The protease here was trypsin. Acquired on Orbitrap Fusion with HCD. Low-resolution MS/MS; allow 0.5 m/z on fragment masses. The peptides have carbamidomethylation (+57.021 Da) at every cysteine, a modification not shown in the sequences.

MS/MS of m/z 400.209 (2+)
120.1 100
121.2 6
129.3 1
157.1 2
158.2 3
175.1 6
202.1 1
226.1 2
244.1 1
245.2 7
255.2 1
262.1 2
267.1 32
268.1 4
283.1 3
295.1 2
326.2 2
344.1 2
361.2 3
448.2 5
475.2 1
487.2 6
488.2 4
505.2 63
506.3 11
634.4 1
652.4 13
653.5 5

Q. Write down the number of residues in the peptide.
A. It has 7 residues.

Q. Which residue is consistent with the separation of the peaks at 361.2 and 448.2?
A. For a gap of 87.0, the match is serine (S), with residue mass 87.0.

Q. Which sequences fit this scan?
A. FFGSVSR
Confidence in the match: secure

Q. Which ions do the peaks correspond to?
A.
  505.2 y5
  267.1 a2
  652.4 y6
  506.3 y5 isotope
  245.2 y2-NH3
  175.1 y1
  487.2 y5-H2O
  653.5 y6 isotope
  448.2 y4
  361.2 y3
  158.2 y1-NH3
  295.1 b2